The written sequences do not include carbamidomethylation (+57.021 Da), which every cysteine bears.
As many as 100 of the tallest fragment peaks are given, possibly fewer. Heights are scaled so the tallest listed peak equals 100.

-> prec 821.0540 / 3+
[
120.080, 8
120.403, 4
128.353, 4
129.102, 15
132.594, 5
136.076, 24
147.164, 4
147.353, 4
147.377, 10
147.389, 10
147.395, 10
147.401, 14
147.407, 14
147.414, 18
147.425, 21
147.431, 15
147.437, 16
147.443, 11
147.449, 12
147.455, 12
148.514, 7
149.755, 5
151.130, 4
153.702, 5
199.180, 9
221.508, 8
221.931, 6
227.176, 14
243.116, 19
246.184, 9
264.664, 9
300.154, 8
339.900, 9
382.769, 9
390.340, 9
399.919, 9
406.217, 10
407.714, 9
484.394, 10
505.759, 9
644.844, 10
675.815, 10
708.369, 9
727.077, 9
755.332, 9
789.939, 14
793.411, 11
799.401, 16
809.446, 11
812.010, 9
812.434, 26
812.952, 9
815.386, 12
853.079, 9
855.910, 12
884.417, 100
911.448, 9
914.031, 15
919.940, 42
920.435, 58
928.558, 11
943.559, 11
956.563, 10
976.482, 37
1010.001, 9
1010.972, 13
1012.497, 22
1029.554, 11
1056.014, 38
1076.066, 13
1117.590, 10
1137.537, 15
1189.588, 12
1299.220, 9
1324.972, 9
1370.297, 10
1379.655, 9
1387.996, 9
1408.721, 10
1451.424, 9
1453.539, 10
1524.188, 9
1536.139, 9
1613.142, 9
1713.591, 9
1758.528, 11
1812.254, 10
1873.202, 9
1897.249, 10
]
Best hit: GMYSALAGFCDIGESVEETIRR (confidence 0.60) or none of these (confidence 0.40)
Precursor neutral mass: 2460.140 Da
Annotation: y15^2 = 884.42 | y16^2 isotope = 920.44 | y16^2 = 919.94 | y17^2 = 976.48 | Y immonium = 136.08 | y14^2 = 855.91 | precursor-NH3^3 = 815.39 | y11^2 = 644.84 | y4-NH3^2 = 264.66 | F immonium = 120.08 | int. IGE = 300.15

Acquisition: The sample: run type: standard. How were the ions fragmented? By HCD. No biological sample was used; the peptides were synthesised.